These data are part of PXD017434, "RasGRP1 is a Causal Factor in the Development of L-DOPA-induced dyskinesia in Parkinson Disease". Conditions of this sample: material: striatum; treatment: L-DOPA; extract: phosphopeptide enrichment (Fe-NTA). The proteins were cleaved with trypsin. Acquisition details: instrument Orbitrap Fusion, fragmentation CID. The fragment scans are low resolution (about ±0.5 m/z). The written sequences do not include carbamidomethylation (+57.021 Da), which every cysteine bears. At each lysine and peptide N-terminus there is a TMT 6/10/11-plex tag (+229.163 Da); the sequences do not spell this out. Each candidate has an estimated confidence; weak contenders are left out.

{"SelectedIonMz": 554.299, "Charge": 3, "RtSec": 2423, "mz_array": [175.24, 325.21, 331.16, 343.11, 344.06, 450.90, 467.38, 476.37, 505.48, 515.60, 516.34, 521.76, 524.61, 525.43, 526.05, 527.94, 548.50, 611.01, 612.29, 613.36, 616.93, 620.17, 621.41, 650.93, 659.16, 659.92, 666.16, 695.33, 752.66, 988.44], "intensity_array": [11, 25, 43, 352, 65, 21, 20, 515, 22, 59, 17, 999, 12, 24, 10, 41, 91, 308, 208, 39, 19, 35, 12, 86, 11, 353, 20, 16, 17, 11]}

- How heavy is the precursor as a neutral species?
  Result 1659.875 Da; calc: (m/z − 1.00728) × 3.

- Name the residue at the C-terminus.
  It is arginine (R).

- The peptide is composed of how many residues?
  It has 11 residues.

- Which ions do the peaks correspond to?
  521.76 = precursor-H3PO4^3+, 476.37 = b5-H3PO4^2+, 659.92 = b8^2+, 343.11 = y3, 611.01 = b8-H3PO4^2+, 612.29 = y6, 548.50 = precursor-H2O^3+, 650.93 = b8-H2O^2+, 331.16 = b1, 613.36 = y6 isotope, 325.21 = y3-H2O

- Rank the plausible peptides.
  TPPKS[Phospho]PGDPAR
Estimated confidence: confident, 98%

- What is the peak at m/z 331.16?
  The ion at m/z 331.16 is b1, corresponding to the first residue (T), charge 1+.

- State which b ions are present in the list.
  b1 and b8.